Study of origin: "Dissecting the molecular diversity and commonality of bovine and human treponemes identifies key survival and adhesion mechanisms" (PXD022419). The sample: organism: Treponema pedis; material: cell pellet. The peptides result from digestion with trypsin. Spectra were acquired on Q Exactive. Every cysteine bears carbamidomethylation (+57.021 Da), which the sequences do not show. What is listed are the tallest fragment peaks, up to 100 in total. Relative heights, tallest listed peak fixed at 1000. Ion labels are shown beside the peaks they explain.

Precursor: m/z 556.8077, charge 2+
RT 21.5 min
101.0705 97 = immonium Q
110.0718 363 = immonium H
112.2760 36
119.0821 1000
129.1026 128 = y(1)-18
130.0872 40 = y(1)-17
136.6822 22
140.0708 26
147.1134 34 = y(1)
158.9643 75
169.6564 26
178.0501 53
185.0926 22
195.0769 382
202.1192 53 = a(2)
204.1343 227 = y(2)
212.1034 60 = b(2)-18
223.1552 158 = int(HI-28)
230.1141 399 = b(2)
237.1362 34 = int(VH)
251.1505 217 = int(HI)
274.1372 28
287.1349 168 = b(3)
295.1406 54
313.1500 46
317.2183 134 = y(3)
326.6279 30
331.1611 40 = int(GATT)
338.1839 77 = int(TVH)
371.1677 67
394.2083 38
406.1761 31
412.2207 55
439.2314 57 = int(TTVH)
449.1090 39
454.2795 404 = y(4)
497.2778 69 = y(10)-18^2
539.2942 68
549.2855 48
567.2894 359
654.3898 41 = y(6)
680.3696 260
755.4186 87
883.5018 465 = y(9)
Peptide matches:
- TQGATTVHIGK (99%)
Elemental formula: C47H81N15O16
Bond coverage: 7 of 10
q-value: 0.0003
Residues whose order the peaks leave open: T1-Q2, A4-T5, T6-V7